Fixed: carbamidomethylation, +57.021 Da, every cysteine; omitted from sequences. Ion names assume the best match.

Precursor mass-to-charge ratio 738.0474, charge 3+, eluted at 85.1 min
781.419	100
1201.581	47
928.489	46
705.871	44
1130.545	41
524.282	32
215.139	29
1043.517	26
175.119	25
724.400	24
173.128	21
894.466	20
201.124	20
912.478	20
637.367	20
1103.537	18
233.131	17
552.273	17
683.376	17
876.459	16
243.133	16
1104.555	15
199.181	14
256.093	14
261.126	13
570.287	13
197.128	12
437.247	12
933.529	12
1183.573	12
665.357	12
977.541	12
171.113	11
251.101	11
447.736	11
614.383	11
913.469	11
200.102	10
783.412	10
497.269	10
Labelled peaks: 175.12 [y1]; 437.25 [y3]; 524.28 [y4]; 637.37 [y5]; 724.40 [y6]; 781.42 [y7]; 928.49 [y8]; 1043.52 [y9]; 1130.55 [y10]; 1201.58 [y11]; 243.13 [b2]; 570.29 [b5]; 683.38 [b6]; 912.48 [b8]; 1183.57 [y11-H2O]; 552.27 [b5-H2O]; 665.36 [b6-H2O]; 894.47 [b8-H2O]; 215.14 [a2]; 171.11 [int. VA]; 173.13 [int. TV-CO]; 200.10 [int. AQ]; 201.12 [int. TV]; 251.10 [int. SY]
Peptide call: ELAQQIQTVASDFGSLSYVR (near certain)
Modified residues: none; Precursor mass error: +1.4 ppm; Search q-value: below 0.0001; From protein: RNA helicase (100119520, A0A7M7QJ42); Position in protein: 234-253; Protein's organism: Nasonia vitripennis; Residues whose order the peaks leave open: E1-L2, A3-Q5, Q7-T8, Y18-V19

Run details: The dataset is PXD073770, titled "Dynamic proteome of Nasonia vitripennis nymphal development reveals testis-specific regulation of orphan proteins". Species of origin: Nasonia vitripennis. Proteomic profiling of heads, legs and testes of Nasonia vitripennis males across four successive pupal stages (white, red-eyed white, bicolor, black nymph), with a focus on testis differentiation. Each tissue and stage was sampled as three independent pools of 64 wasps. The digestion used trypsin. Spectra were acquired on Q Exactive HF.